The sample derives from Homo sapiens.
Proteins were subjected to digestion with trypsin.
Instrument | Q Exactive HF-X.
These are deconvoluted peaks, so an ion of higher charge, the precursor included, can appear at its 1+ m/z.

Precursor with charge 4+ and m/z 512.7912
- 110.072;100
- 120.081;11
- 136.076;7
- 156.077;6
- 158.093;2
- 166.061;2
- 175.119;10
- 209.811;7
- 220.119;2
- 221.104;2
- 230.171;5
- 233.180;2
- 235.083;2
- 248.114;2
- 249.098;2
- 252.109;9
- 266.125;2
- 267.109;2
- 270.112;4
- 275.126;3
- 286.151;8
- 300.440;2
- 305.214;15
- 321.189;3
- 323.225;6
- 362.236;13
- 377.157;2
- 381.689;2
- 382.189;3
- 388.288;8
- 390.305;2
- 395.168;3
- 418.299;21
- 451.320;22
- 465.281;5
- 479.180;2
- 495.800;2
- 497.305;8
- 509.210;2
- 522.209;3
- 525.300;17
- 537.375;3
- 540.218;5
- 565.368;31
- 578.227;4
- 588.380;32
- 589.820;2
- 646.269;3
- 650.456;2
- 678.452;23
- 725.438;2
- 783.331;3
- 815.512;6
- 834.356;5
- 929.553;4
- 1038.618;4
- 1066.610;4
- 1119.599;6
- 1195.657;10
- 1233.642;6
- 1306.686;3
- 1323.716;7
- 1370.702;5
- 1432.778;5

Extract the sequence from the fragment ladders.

The 4+ precursor at m/z 512.7912 corresponds to a neutral mass of 2047.136 Da.

We read the y series from the C-terminus, starting from water plus a proton (19.018):
y1 451.320: +432.302 = K(+304.21)
y2 588.380: +137.060 = H
y3 725.438: +137.058 = H
y? 1119.599: +394.161 = an open gap
y? 1233.642: +114.043 = N
y? 1370.702: +137.060 = H
Remainder from the last y ion to MH+: 677.44 = an open gap

The b-ion series, read from the N-terminus, with a start of 1.007 (one proton):
b1 418.299: +417.292 = L/I with the terminal +304.21
b2 565.368: +147.069 = F
b3 678.452: +113.084 = L/I
b4 815.512: +137.060 = H
b5 929.553: +114.041 = N
b6 1066.610: +137.057 = H
b7 1195.657: +129.047 = E
b8 1323.716: +128.059 = Q
MH+ - H2O - last b ion: 706.42 = an open gap

The matched sequence, (tmtpro)-LFIHNHEQHHK(tmtpro), has a theoretical mass of 2047.136 Da. Note that the steps do not separate L from I.

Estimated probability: 0.99
Fragment ions: {"110.072": "immonium H", "120.081": "immonium F", "249.098": "int. HE-H2O", "252.109": "int. HN", "266.125": "int. QH", "267.109": "int. HE", "275.126": "int. HH", "305.214": "intact tag", "377.157": "int. HEQ-H2O", "390.305": "a1", "395.168": "int. HEQ", "418.299": "b1", "451.320": "y1", "465.281": "b5++", "509.210": "int. NHEQ", "525.300": "b6-NH3++", "537.375": "a2", "565.368": "b2", "588.380": "y2", "589.820": "b7-NH3++", "650.456": "a3", "678.452": "b3", "725.438": "y3", "815.512": "b4", "929.553": "b5", "1038.618": "a6", "1066.610": "b6", "1119.599": "y6", "1195.657": "b7", "1233.642": "y7", "1306.686": "b8-NH3", "1323.716": "b8", "1370.702": "y8"}